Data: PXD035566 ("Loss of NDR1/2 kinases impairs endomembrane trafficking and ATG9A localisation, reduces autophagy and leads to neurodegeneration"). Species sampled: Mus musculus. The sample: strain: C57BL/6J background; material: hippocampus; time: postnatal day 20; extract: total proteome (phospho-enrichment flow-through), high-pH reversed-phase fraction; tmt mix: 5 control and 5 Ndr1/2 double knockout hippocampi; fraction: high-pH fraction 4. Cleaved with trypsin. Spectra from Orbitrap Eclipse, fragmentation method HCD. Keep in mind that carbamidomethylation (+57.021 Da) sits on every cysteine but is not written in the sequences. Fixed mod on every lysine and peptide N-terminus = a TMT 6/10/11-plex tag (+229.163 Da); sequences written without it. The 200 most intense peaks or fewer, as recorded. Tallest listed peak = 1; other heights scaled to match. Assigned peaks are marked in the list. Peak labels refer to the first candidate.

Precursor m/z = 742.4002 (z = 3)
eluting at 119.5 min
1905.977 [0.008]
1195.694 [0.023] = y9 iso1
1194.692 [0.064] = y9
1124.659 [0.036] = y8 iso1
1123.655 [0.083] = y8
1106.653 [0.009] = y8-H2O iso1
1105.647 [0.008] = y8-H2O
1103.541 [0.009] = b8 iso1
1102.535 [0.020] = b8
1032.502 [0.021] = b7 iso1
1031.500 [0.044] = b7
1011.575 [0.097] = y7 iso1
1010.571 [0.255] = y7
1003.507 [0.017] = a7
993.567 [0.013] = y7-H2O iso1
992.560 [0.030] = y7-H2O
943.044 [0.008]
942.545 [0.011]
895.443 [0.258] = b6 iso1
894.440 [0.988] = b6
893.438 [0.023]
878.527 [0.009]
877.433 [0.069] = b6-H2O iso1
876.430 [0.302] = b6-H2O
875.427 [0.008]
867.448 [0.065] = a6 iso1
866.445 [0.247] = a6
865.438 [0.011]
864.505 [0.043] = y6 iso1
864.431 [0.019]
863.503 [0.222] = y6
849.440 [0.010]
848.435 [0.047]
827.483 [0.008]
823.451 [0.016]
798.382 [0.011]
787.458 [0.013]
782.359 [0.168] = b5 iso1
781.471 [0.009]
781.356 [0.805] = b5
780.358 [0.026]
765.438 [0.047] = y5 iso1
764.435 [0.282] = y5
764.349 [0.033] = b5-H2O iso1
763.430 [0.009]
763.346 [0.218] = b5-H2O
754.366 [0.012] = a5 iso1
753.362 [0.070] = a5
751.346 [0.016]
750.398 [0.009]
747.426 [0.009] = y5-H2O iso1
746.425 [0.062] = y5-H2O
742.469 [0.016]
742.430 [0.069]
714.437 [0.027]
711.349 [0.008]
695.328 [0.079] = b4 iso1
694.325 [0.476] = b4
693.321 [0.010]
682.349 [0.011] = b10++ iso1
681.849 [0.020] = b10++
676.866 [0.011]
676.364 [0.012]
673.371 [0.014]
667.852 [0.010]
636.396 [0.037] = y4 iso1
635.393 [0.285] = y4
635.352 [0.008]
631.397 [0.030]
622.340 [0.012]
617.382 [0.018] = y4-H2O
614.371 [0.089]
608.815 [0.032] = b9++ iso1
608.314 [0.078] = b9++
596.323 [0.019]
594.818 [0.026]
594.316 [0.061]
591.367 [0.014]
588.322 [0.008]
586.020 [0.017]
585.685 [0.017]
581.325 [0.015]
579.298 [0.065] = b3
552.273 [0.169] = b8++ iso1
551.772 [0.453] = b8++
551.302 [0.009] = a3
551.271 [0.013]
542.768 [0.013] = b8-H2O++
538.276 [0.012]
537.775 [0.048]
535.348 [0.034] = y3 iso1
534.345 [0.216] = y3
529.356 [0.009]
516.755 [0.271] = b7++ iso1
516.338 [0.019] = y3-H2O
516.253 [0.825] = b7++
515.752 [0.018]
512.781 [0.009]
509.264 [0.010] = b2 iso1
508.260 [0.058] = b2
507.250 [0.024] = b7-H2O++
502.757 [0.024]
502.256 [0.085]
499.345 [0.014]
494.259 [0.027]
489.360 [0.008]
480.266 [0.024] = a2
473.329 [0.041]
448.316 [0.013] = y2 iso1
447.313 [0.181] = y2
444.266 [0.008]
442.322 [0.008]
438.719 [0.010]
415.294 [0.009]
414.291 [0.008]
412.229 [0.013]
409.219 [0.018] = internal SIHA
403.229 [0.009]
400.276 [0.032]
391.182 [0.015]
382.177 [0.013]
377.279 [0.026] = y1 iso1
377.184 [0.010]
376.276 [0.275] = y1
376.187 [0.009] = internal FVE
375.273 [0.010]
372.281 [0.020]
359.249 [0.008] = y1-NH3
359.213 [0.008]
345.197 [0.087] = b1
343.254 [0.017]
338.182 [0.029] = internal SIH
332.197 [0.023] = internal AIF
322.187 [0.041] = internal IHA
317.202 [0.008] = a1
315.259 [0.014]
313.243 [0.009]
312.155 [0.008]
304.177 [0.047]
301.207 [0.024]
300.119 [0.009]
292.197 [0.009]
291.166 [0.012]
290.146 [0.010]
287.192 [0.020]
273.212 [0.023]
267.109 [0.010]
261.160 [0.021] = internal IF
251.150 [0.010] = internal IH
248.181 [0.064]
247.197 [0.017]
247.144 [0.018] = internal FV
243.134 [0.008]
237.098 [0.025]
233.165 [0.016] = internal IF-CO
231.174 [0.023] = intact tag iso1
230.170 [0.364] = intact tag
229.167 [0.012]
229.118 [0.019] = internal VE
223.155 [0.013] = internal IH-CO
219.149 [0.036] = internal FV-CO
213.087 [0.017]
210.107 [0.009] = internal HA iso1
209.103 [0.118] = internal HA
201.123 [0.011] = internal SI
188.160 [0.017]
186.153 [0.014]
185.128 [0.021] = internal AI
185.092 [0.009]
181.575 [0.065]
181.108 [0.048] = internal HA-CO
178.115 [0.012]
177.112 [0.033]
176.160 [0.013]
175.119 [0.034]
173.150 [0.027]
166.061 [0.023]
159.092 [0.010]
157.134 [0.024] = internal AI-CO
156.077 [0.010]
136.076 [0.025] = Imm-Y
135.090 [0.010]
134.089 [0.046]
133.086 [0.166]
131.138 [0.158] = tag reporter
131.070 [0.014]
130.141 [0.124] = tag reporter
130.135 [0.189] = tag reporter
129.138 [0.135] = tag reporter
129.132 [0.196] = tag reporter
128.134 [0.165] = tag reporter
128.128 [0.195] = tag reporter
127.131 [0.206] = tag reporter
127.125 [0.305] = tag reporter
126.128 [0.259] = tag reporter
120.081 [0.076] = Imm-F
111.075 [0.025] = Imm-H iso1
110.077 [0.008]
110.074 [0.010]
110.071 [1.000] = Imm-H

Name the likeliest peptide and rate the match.
* DYADSIHAIFVETSAK [firm]

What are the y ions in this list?
y1, y2, y3, y4, y5, y6, y7, y8 and y9.

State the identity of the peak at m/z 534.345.
The signal at m/z 534.345 is annotated y3: the last 3 residues (SAK), charge 1+.

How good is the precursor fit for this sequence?
Against the calculated m/z of 742.4000, the error is +0.3 ppm.